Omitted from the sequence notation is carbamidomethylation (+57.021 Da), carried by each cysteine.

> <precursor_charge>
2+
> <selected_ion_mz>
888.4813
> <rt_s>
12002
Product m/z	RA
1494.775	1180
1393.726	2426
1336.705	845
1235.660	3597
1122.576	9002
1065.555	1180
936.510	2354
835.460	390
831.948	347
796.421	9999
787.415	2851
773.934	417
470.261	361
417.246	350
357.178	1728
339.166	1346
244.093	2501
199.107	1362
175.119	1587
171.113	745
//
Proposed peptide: LAPTGTLGETYAALLER [very strong, 99%]
Molecular formula: C79H130N20O26
Error: +0.9 ppm
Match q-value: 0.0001
Protein: Acyl-CoA dehydrogenase (PP_0925, Q88PC5)
Neutral mass: 1774.948 Da
Order taken from the database: Y11-L14, L15-E16
Ions assigned: y1 (175.119) | y3 (417.246) | y7 (835.460) | y8 (936.510) | y9 (1065.555) | y10 (1122.576) | y11 (1235.660) | y12 (1336.705) | y13 (1393.726) | y14 (1494.775) | y15^2 (796.421) | y16^2 (831.948) | y15-18^2 (787.415) | int LG (171.113) | int PT (199.107) | int PTGT (357.178) | int PTGTL (470.261)

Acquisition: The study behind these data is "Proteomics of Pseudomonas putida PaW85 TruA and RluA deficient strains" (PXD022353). The sample was taken from Pseudomonas putida KT2440. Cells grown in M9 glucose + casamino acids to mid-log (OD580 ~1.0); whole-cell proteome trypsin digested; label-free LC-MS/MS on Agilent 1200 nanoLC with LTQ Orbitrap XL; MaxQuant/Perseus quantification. Recorded for this sample: strain: PaW85 (KT2440 isogenic); material: whole cells; genotype: rluA deletion; medium: M9 glucose + casamino acids; time: mid-log phase. The peptides come from proteins digested with trypsin. Acquired on LTQ Orbitrap XL.